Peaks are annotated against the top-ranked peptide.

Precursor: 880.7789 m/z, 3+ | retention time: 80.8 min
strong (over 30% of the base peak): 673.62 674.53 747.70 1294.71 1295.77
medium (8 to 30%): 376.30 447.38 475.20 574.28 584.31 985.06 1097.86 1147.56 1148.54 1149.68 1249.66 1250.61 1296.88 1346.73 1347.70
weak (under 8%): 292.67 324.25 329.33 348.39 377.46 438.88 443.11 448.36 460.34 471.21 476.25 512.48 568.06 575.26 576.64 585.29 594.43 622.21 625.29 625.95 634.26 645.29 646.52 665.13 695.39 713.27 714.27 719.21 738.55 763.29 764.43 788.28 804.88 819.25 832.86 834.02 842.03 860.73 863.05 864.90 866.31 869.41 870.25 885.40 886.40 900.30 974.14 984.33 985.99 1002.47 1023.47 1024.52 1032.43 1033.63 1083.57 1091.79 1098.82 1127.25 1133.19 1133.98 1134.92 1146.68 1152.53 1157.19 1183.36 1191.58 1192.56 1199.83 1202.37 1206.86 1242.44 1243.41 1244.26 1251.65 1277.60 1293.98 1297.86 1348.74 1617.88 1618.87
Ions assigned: y1 +K[TMT6plex] at 376.30; y2 +A at 447.38; y3 +H at 584.31; y4 +E at 713.27; y6 +FY at 1023.47; y6++ at 512.48; y8 +PE at 1249.66; y8++ at 625.29; y9 +P at 1346.73; y10++ +F at 747.70; b3 +[TMT6plex]-VMN at 574.28; b6 +VPD at 885.40; b7 +F at 1032.43; b8 +D at 1147.56; b9 +F at 1294.71; b16++ at 1097.86; b17++ +A at 1133.19; y4-H2O at 695.39; y10-H2O++ at 738.55; y12-H2O++ at 869.41; b4 or y9++ at 673.62; y1 M+1 at 377.46; y2 M+1 at 448.36; b3 M+1 at 575.26; y3 M+1 at 585.29; y4 M+1 at 714.27; y6 M+1 at 1024.52; b8 M+1 at 1148.54; y8 M+1 at 1250.61; y9 M+1 at 1347.70
Candidate: [TMT6plex]-VMNVPDFDFPPEFYEHAK[TMT6plex] (confident, 99%)
Modifications: a TMT 6/10/11-plex tag on the N-terminus and a TMT 6/10/11-plex tag on K18
Chemical formula: C119[13C]8H180N24[15N]2O33S
Calculated monoisotopic mass: 2639.3136 Da
Error: +0.5 ppm
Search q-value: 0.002
From protein: Guanine nucleotide-binding protein G(s) subunit alpha isoforms short (GNAS, P63092)
Taxon: Homo sapiens
Precursor neutral mass: 2639.315 Da
Residues whose order the peaks leave open: V1-N3, V4-D6, P11-E12, F13-Y14

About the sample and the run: The analysed material came from Homo sapiens. Proteins were cut into peptides with trypsin. Fragmentation: CID. MS2 resolution: low (0.5 m/z tolerance).